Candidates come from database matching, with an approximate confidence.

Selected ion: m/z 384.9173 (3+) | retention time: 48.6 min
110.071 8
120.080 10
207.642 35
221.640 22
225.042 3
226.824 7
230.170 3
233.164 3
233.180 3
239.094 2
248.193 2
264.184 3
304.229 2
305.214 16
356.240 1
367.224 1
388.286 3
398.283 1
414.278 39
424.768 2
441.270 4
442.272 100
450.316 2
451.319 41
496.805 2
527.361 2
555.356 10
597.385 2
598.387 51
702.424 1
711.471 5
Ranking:
1) ATRLLFK[TMTpro] | 0.65
2) other | 0.35
Observed mass: 1151.730 Da
Labelled peaks:
  451.32 y1 +K[TMTpro]
  598.39 y2 +F
  711.47 y3 +L
  356.24 y3^2+
  442.27 b4
  221.64 b4^2+
  555.36 b5 +L
  702.42 b6 +F
  414.28 a4
  527.36 a5
  120.08 F immonium
  305.21 cleaved tag

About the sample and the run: Proteins were subjected to digestion with trypsin. These spectra were measured on Orbitrap Fusion Lumos.